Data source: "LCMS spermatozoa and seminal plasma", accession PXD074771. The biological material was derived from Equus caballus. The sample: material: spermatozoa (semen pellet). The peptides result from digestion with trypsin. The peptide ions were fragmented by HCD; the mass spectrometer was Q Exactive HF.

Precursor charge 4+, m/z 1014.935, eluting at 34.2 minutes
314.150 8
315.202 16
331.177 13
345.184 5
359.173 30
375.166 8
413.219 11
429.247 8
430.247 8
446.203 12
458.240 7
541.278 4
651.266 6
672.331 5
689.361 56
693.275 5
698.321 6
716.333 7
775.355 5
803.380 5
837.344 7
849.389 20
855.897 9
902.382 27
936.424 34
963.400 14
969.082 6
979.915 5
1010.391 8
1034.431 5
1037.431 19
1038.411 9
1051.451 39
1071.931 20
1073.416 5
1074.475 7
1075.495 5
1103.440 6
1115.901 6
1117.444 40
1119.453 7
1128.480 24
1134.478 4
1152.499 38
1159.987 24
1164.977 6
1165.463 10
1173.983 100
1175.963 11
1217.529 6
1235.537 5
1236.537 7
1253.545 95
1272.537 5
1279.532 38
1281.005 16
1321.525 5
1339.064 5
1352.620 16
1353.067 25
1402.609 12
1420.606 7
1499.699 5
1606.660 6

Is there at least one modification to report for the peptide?
Yes. The peptide carries the following: carbamidomethylation on C9, carbamidomethylation on C12, carbamidomethylation on C20 and carbamidomethylation on C30.

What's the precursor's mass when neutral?
Computed: 4055.711 Da. Method: (m/z − 1.00728) × 4.

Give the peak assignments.
- y3+, 315.202
- y6++, 345.184
- internal PNF, 359.173
- internal PYN, 375.166
- y4+, 429.247
- internal PYNA, 446.203
- internal PNFV, 458.240
- y6-NH3+, 672.331
- y6+, 689.361
- b7-H2O+, 698.321
- b7+, 716.333
- b8+, 803.380
- y7+, 849.389
- y15++, 855.897
- b24+++, 902.382
- y8+, 936.424
- b9+, 963.400
- b26+++, 969.082
- b18++, 979.915
- y9-NH3+, 1034.431
- b19++, 1037.431
- y9+, 1051.451
- b20++, 1117.444
- y10-H2O+, 1134.478
- y10+, 1152.499
- b21-H2O++, 1164.977
- b21-NH3++, 1165.463
- b21++, 1173.983
- y21-NH3++, 1217.529
- y11-H2O+, 1235.537
- y11-NH3+, 1236.537
- y11+, 1253.545
- b23++, 1279.532
- b12+, 1321.525
- y12+, 1352.620
- b24++, 1353.067
- b25++, 1402.609
- b13+, 1420.606
- y13+, 1499.699
- b15+, 1606.660

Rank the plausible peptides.
1. TTAFASHSC[+57.0215]PTC[+57.0215]VGEHSQDC[+57.0215]LPNFVTTDSC[+57.0215]PYNAPK (0.99)

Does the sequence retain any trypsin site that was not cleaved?
No site was missed.

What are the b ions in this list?
b7, b8, b9, b12, b13, b15, b18, b19, b20, b21, b23, b24, b25 and b26.

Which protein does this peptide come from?
LY6/PLAUR domain containing 4 (LYPD4, A0A9L0TMG4), residues 134 to 169.